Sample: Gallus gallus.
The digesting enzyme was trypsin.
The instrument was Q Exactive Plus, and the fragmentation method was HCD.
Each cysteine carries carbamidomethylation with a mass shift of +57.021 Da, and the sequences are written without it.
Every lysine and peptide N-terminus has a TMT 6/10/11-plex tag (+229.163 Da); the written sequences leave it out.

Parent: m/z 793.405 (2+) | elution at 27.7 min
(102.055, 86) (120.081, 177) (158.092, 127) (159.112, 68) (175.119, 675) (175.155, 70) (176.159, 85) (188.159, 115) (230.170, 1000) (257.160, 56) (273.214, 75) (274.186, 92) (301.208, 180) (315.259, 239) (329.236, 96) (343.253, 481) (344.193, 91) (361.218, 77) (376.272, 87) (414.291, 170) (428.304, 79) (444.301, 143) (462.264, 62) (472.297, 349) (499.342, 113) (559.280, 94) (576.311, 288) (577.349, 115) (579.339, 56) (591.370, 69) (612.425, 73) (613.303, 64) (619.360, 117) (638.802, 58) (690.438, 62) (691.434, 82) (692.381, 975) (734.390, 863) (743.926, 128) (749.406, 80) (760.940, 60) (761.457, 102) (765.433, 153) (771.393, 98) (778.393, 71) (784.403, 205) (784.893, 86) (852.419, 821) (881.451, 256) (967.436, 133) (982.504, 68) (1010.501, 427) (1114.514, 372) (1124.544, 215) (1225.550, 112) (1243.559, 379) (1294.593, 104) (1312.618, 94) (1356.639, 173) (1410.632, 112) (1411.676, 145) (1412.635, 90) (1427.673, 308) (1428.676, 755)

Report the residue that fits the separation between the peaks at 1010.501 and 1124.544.
gap=114.043; residue=asparagine (N); residue mass=114.043

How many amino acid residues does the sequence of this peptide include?
Number of residues: 11.

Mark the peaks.
175.119 = y(1) +R; 274.186 = y(2) +V; 361.218 = y(3) +S; 462.264 = y(4) +T; 576.311 = y(5) +N; 852.419 = y(7) +FE; 967.436 = y(8) +D; 1114.514 = y(9) +F; 1243.559 = y(10) +E; 343.253 = b(1) +L; 472.297 = b(2) +E; 619.360 = b(3) +F; 734.390 = b(4) +D; 881.451 = b(5) +F; 1010.501 = b(6) +E; 1124.544 = b(7) +N; 1312.618 = b(9) +TS; 1411.676 = b(10) +V; 158.092 = y(1)-NH3; 257.160 = y(2)-NH3; 344.193 = y(3)-NH3; 559.280 = y(5)-NH3; 1225.550 = y(10)-H2O; 1294.593 = b(9)-H2O; 315.259 = a(1); 444.301 = a(2); 591.370 = a(3); 982.504 = a(6); 784.403 = precursor-H2O++; 784.893 = precursor-NH3++; 102.055 = Imm-E; 120.081 = Imm-F; 230.170 = intact tag

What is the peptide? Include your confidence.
{"LEFDFENTSVR": "almost certain"}

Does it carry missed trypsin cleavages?
No, none.

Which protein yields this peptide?
Transforming acidic coiled-coil-containing protein C-terminal domain-containing protein (RCJMB04_5e11, Q5ZLP9), residues 319 to 329; it is shared, with other genes numbering 1.